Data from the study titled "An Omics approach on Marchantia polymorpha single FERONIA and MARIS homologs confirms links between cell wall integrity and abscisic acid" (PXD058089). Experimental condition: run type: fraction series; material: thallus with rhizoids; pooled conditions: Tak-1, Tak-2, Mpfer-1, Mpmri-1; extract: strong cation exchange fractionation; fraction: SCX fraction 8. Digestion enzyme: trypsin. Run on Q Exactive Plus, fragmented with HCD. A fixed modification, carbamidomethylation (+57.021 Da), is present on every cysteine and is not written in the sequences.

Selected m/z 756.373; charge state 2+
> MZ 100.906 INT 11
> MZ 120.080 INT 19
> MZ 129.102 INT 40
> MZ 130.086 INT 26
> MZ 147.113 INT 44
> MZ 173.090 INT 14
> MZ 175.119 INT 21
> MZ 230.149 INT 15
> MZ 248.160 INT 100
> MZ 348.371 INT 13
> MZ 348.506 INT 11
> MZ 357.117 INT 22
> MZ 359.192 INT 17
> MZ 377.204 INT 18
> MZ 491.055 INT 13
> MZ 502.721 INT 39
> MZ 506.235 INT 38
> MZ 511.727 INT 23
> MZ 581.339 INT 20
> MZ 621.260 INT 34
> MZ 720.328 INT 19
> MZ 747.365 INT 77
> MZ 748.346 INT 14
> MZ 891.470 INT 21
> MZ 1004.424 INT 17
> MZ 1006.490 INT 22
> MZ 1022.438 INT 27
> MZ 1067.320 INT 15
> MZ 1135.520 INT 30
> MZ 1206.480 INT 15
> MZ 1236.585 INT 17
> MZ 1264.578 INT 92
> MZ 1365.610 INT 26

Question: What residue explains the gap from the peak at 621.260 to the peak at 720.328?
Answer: Observed 99.068, residue mass 99.068, matched to valine (V).

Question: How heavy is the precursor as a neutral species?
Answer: Neutral mass: 1510.731 Da; formula: (m/z − 1.00728) × 2.

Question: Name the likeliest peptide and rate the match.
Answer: RSFDDVSNTLETK
P(correct): 0.99
Competing matches: none close

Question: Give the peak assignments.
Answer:
  120.080 imm. F
  129.102 y1-H2O
  130.086 y1-NH3
  147.113 y1
  230.149 y2-H2O
  248.160 y2
  359.192 y3-H2O
  377.204 y3
  502.721 b9-H2O++
  506.235 b4
  511.727 b9++
  621.260 b5
  720.328 b6
  747.365 p-H2O++
  891.470 y8
  1004.424 b9-H2O
  1006.490 y9
  1022.438 b9
  1135.520 b10
  1236.585 a11
  1264.578 b11
  1365.610 b12